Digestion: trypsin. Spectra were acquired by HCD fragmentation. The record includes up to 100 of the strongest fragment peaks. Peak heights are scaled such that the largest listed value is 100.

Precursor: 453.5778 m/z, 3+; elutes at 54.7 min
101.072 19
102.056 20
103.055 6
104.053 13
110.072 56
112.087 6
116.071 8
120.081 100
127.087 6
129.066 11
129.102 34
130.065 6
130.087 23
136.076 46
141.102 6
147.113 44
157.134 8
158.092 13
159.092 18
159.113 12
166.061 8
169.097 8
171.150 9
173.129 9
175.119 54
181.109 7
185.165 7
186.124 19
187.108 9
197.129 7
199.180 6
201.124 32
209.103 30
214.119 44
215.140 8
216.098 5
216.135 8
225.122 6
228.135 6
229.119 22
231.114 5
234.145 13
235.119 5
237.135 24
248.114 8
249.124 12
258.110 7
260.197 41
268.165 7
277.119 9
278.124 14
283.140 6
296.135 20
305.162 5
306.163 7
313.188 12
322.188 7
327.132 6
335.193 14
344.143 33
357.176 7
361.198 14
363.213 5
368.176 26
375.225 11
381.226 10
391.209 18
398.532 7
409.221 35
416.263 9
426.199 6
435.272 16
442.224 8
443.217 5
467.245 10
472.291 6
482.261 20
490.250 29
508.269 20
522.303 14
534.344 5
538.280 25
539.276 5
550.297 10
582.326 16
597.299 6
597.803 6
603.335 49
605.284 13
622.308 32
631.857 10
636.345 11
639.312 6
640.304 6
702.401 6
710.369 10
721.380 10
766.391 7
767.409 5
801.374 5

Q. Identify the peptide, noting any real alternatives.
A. {"VNVEQSVIDDLK": "99%"}

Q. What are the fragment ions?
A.
- 101.072: immonium Q
- 102.056: immonium E
- 129.102: y1-H2O
- 130.087: y1-NH3
- 147.113: y1
- 186.124: a2
- 214.119: b2
- 260.197: y2
- 313.188: b3
- 375.225: y3
- 490.250: y4
- 603.335: y5
- 639.312: b6-H2O
- 702.401: y6

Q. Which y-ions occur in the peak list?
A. y1, y2, y3, y4, y5 and y6.

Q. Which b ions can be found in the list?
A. b2 and b3.

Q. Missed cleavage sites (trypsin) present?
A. None.

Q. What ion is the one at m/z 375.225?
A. The signal at m/z 375.225 corresponds to y3, namely the last 3 residues (DLK), charge 1+.